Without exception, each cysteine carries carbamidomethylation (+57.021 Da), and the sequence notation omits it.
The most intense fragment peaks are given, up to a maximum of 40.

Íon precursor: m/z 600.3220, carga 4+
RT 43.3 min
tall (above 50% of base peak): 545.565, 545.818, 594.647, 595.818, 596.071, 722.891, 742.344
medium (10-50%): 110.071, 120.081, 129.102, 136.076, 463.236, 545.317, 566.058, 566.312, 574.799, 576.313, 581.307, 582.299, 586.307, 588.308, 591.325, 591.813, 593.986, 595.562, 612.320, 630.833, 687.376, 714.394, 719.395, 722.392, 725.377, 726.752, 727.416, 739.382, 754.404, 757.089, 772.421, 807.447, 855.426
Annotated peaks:
| m/z | ion |
|---|---|
| 110.071 | H immonium |
| 129.102 | y(1)-H2O |
| 566.058 | y(21)++++ |
| 566.312 | y(21)++++ isotope |
| 595.818 | parent-H2O++++ |
| 596.071 | parent-NH3++++ |
| 630.833 | b(11)++ |
| 687.376 | b(12)++ |
| 722.891 | b(13)++ |
| 742.344 | y(7) |
| 754.404 | y(21)+++ |
| 772.421 | b(14)++ |
| 855.426 | y(8) |
Peptide call: HPLARDTPVCLLAVLGEQHSGK, high
Modified residues: only the fixed ones
Chemical formula: C104H172N32O31S
Calculated monoisotopic mass: 2397.2587 Da
Precursor neutral mass: 2397.259 Da
Residues the ladder does not order: P2-L11, G16-K22

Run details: Experimental condition: run type: standard. For these spectra the fragmentation method was HCD. Origin: chemical peptide synthesis.